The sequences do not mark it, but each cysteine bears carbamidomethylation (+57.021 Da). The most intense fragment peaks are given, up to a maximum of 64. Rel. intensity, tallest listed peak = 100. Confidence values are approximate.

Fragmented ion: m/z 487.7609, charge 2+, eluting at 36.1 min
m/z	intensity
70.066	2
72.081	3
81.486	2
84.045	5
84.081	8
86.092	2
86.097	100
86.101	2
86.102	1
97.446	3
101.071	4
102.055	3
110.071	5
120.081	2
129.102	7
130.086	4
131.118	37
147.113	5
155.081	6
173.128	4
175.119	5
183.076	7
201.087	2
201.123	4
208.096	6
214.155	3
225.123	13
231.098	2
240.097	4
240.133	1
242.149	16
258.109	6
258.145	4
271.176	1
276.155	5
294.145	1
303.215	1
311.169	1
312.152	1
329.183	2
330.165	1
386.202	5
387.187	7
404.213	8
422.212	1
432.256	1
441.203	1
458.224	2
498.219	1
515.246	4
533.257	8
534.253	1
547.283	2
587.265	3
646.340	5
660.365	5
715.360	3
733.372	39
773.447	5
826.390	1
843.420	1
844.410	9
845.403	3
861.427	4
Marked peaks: 147.11 [y1], 276.16 [y2], 404.21 [y3], 533.26 [y4], 646.34 [y5], 733.37 [y6], 861.43 [y7], 242.15 [b2], 329.18 [b3], 129.10 [y1-H2O], 130.09 [y1-NH3], 258.15 [y2-H2O], 386.20 [y3-H2O], 387.19 [y3-NH3], 515.25 [y4-H2O], 715.36 [y6-H2O], 843.42 [y7-H2O], 844.41 [y7-NH3], 422.21 [y7-H2O^2], 225.12 [b2-NH3], 311.17 [b3-H2O], 312.15 [b3-NH3], 214.16 [a2], 173.13 [int SL-CO], 201.12 [int SL], 240.10 [int EQ-H2O], 258.11 [int EQ], 330.17 [int SLE], 458.22 [int QSLE], 84.05 [imm E-H2O], 84.08 [imm K-NH3], 86.10 [imm L/I], 101.07 [imm Q], 102.06 [imm E]
Proposed peptides: {"LQSLEQEK": "confident"}
PTMs: none; Monoisotopic mass: 973.5080 Da; Precursor mass error: -0.8 ppm; Explained intensity: 72%; Bond coverage: 7 of 7; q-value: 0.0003; Observed mass: 973.507 Da

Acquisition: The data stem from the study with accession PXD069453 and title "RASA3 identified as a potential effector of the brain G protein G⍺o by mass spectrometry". Sampled organism(s): Mus musculus. Experimental condition: material: whole brain lysate immunoprecipitate; treatment: control IgG IP; extract: gel plug in-gel tryptic digest. Protease: trypsin. Peptides were fragmented with HCD and the spectra were recorded on Q Exactive Plus.